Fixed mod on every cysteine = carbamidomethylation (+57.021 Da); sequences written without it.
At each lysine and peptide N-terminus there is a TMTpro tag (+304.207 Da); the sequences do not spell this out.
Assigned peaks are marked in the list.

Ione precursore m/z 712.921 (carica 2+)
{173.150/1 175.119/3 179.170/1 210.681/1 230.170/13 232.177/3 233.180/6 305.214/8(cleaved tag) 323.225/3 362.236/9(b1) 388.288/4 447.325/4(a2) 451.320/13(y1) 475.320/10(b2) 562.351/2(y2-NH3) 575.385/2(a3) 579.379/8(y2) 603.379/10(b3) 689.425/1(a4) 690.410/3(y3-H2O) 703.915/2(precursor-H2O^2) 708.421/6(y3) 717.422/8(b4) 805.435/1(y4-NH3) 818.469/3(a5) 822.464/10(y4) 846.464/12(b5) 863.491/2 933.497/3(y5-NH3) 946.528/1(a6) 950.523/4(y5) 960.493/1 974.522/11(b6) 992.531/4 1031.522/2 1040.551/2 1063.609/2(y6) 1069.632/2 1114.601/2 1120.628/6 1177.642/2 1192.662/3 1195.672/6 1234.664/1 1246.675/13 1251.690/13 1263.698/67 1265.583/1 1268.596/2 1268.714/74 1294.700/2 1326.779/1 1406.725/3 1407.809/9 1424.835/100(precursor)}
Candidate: GLQNEQK [99%]
Modified residues: only the fixed ones; Formula: C49[13C]14H107N13[15N]4O19; Calculated mass: 1423.8280 Da; Explained intensity: 48%; Bond coverage: 6 of 6; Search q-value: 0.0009; Protein match: Ataxin-2-like protein (ATXN2L, A0A9F2QTN7); Residues: 488-494; Species: Python bivittatus

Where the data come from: The sample material stems from Python bivittatus. The proteins were cleaved with trypsin. Mass spectrometer used: Q Exactive HF-X. The software merged each recognised isotope cluster into one peak at charge 1.